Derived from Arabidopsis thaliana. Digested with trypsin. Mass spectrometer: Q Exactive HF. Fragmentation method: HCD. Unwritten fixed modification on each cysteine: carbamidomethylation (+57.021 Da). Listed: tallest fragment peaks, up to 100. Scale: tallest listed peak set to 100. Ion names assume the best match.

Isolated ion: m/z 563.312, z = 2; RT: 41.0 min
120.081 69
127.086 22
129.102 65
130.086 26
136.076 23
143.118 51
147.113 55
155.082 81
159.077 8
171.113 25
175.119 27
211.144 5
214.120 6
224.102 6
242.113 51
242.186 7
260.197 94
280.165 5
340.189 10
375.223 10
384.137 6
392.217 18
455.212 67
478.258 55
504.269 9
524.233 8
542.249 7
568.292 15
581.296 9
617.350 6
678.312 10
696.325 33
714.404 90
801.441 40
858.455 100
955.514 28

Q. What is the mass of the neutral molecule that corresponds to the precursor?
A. 1124.609 Da, obtained as 2 × (m/z − 1.00728).

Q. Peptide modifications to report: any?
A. No modification to report.

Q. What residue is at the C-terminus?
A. K (lysine).

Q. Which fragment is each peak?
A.
y8	858.455
y2	260.197
y6	714.404
PG internal	155.082
PLED internal	455.212
y1-H2O	129.102
y1	147.113
y9^2	478.258
PGS internal	242.113
a2	143.118
y7	801.441
y9	955.514
y1-NH3	130.086
b2	171.113
PG-CO internal	127.086
y7-H2O^2	392.217
y3	375.223
PLE internal	340.189
PGSPLE internal	581.296
y4	504.269
y2-H2O	242.186
PGS-H2O internal	224.102
y5	617.350
PL internal	211.144

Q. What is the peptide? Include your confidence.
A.
  VAPGSPLEDIK - secure, 99%

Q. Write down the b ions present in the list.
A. b2.

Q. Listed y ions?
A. y1, y2, y3, y4, y5, y6, y7, y8 and y9.

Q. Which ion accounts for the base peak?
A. The ion y8 gives the peak at m/z 858.455; it corresponds to the last 8 residues (GSPLEDIK), charge 1+.